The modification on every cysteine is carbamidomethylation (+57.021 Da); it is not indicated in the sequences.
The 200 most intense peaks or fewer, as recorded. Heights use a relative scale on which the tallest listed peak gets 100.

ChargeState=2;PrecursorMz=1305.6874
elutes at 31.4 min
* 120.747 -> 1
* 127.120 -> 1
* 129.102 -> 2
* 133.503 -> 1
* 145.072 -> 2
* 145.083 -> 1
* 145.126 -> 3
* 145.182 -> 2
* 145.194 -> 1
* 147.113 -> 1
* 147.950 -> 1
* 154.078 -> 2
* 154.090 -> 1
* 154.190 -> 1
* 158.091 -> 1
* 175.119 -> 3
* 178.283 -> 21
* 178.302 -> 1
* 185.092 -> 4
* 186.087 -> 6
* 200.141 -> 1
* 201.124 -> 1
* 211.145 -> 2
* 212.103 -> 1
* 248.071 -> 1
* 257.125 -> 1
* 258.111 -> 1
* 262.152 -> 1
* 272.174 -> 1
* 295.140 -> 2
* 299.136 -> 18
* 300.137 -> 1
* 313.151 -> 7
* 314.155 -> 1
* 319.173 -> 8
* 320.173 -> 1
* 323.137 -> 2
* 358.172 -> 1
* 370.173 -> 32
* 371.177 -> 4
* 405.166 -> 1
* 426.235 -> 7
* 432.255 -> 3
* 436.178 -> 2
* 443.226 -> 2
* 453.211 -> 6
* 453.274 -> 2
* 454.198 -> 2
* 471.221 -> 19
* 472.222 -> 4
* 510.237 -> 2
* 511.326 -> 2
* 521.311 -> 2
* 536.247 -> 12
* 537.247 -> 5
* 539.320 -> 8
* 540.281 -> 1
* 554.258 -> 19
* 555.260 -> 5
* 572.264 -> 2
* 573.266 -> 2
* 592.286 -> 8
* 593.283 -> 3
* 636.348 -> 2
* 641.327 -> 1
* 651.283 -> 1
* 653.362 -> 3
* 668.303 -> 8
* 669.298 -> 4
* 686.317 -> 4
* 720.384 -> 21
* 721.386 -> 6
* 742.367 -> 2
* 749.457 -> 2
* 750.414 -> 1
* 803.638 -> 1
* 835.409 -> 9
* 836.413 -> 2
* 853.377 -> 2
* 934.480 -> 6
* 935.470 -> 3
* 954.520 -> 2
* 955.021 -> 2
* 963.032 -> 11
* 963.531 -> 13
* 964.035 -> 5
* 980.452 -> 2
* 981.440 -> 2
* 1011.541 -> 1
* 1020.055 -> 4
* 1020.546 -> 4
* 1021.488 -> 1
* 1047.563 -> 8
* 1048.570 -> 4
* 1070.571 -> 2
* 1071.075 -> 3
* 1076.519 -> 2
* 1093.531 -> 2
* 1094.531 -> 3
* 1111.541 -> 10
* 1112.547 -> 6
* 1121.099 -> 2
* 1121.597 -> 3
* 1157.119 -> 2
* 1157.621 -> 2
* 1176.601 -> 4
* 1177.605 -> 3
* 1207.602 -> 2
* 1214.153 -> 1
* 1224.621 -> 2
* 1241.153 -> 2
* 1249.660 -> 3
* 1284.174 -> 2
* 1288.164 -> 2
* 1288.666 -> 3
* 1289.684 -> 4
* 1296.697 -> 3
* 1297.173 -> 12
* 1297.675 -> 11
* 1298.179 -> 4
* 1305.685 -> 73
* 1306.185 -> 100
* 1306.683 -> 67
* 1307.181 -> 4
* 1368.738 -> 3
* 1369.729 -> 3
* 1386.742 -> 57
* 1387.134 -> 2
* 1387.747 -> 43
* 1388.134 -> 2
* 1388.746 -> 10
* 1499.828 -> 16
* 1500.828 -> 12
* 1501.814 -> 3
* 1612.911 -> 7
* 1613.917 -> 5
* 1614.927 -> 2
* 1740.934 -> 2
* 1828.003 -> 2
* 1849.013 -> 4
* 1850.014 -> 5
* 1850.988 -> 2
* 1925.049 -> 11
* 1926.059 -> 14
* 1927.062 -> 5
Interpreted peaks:
mz,ion
175.119,y1
262.152,y2
319.173,y3
432.255,y4
592.286,y5
720.384,y6
835.409,y7
934.480,y8
1047.563,y9
1176.601,y10
1289.684,y11
1386.742,y12
1499.828,y13
750.414,y13^2
1612.911,y14
1828.003,y16
1925.049,y17
963.032,y17^2
1020.055,y18^2
1070.571,y19^2
1121.099,y20^2
185.092,b2
299.136,b3
370.173,b4
471.221,b5
572.264,b6
686.317,b7
1111.541,b11
1224.621,b12
158.091,y1-17
1368.738,y12-18
954.520,y17-17^2
1011.541,y18-17^2
453.211,b5-18
454.198,b5-17
554.258,b6-18
668.303,b7-18
853.377,b9-17
980.452,b10-18
981.440,b10-17
1093.531,b11-18
1207.602,b12-17
443.226,a5
1297.173,parent-17^2
1305.685,parent^2
186.087,internal AN
211.145,internal LP
212.103,internal NP
257.125,internal ANA
295.140,internal TNP-18
313.151,internal TNP
358.172,internal ANAT
426.235,internal PSQL
453.274,internal LPLE
539.320,internal PSQLL
300.137,b3 iso1
314.155,internal TNP iso1
320.173,y3 iso1
371.177,b4 iso1
472.222,b5 iso1
555.260,b6-18 iso1
721.386,y6 iso1
836.413,y7 iso1
955.021,y17-17^2 iso1
963.531,y17^2 iso1
964.035,y17^2 iso2
1048.570,y9 iso1
1071.075,y19^2 iso1
1112.547,b11 iso1
1121.597,y20^2 iso1
1177.605,y10 iso1
1297.675,parent-17^2 iso1
1298.179,parent-17^2 iso2
1306.185,parent^2 iso1
1306.683,parent^2 iso2
1307.181,parent^2 iso3
1387.747,y12 iso1
1388.746,y12 iso2
1500.828,y13 iso1
1613.917,y14 iso1
1614.927,y14 iso2
1926.059,y17 iso1
1927.062,y17 iso2
Suggested sequence: [Acetyl]-AANATTNPSQLLPLELVDKCIGSR [99%]
Mods: acetylation on the N-terminus
Elemental formula: C111H188N32O38S
Intensity explained: 84%
Backbone bonds with an ion: 21 of 23
Protein: U6 snRNA-associated Sm-like protein LSm5 (Lsm5, P62322)
Organism: Mus musculus
Precursor neutral mass: 2609.360 Da
Order not shown by the fragments: A1-A2, S9-Q10

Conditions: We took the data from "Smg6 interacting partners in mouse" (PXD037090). Derived from Mus musculus. Conditions of this sample: material: chromatoid body from testis; genotype: control (Smg6 floxed, Ngn3-Cre negative); extract: DDX4 immunoprecipitation (chromatoid body isolation). Cleaved with trypsin. These are HCD spectra acquired on LTQ Orbitrap Elite.